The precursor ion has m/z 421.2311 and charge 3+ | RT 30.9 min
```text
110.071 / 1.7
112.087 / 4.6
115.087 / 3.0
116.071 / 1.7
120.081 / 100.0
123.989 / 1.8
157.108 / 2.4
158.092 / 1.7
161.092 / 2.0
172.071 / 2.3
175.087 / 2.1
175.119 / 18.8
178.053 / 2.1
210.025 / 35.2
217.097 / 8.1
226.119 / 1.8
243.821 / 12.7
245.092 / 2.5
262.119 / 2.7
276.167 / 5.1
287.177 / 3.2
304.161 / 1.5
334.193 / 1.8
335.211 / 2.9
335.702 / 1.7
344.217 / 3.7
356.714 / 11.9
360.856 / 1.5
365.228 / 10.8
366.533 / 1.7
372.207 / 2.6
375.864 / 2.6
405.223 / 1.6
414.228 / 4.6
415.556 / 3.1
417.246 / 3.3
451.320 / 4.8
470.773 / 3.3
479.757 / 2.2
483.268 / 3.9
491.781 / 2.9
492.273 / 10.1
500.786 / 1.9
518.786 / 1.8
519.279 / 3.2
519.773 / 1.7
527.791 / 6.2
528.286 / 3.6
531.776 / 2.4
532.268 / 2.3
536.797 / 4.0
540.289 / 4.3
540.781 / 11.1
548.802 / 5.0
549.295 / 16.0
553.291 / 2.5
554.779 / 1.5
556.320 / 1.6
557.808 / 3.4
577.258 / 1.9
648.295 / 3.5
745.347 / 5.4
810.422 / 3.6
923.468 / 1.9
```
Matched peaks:
- imm(F), 120.08
- y1, 175.12
- y9-NH3++, 549.30
- y5-NH3++, 356.71
- y5++, 365.23
- y8-NH3++, 492.27
- y9-H2O++, 548.80
- y6-NH3++, 414.23
- imm(R-NH3), 112.09
- y9++, 557.81
- y3, 417.25
- y4++, 287.18
- parent-NH3+++, 415.56
- y8-H2O++, 491.78
- b2, 262.12
- y9+++, 372.21
- b2-NH3, 245.09
- y1-H2O, 157.11
- NG internal, 172.07
- y8++, 500.79
- y8+++, 334.19
- y1-NH3, 158.09
- y4-NH3, 556.32
- y2, 304.16
Ranking:
* FNGVDRRLER (confidence 0.99)
Modifications: none | Formula: C53H88N20O16 | Mass error: +2.2 ppm | Explained intensity: 57% | Species: Mus musculus | Neutral mass: 1260.671 Da | Residues whose order the peaks leave open: G3-D5

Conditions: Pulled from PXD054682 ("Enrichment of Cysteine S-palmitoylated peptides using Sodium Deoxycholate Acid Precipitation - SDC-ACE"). Species listed for the study: Acyrthosiphon pisum and Mus musculus. Recorded for this sample: material: tissue membrane protein fraction (pooled TMT mix of six tissues); tmt channels: kidney, heart, brain, liver, brown adipose tissue, white adipose tissue (2 replicates each), tissue mixture; extract: SDC-ACE enriched de-palmitoylated peptides; method: TMTpro labelling, high pH RP fractionation, Orbitrap Exploris 480, HCD; fraction: high pH fraction 04. Proteolysis was carried out with trypsin. Precursor fragmentation: HCD.